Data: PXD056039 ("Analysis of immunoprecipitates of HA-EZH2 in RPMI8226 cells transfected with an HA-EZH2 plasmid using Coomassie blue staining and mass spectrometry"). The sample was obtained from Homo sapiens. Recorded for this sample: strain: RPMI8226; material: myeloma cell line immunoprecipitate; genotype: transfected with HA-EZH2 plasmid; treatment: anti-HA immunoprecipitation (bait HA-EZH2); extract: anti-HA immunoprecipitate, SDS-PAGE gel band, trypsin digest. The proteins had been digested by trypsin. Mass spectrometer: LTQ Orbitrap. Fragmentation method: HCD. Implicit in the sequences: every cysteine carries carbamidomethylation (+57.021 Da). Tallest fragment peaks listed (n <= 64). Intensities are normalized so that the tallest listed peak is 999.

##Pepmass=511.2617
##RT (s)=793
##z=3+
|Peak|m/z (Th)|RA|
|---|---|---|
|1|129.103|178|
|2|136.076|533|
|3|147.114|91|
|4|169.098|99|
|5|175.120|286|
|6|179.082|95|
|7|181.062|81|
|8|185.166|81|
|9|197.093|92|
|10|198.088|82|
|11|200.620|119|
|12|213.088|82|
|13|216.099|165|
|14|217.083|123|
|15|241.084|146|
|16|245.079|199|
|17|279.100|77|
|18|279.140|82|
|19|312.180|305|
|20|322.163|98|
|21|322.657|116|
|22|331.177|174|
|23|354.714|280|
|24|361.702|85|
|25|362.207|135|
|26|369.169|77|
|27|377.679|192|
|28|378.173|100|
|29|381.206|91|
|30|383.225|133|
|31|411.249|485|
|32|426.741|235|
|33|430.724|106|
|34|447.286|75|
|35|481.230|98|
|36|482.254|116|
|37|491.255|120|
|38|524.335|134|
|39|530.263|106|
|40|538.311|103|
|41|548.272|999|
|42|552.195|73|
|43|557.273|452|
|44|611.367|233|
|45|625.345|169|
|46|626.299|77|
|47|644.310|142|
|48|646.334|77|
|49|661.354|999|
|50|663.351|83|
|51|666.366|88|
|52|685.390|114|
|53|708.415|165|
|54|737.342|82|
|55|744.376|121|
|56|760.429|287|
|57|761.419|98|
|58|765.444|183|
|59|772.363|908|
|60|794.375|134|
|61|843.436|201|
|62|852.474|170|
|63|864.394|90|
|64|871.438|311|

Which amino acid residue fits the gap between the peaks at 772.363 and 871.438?
gap=99.075; residue=valine (V); residue mass=99.068

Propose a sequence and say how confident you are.
SRSPESQVIGENTK (99%)

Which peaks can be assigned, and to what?
147.114 = y1 | 362.207 = y3 | 491.255 = y4 | 548.272 = y5 | 661.354 = y6 | 760.429 = y7 | 482.254 = y13^3 | 331.177 = b3 | 557.273 = b5 | 279.140 = b5^2 | 644.310 = b6 | 322.657 = b6^2 | 772.363 = b7 | 871.438 = b8 | 129.103 = y1-18 | 530.263 = y5-18 | 626.299 = b6-18 | 377.679 = b7-18^2 | 378.173 = b7-17^2 | 744.376 = a7 | 843.436 = a8 | 198.088 = internal SQ-18 | 216.099 = internal SQ | 217.083 = internal ES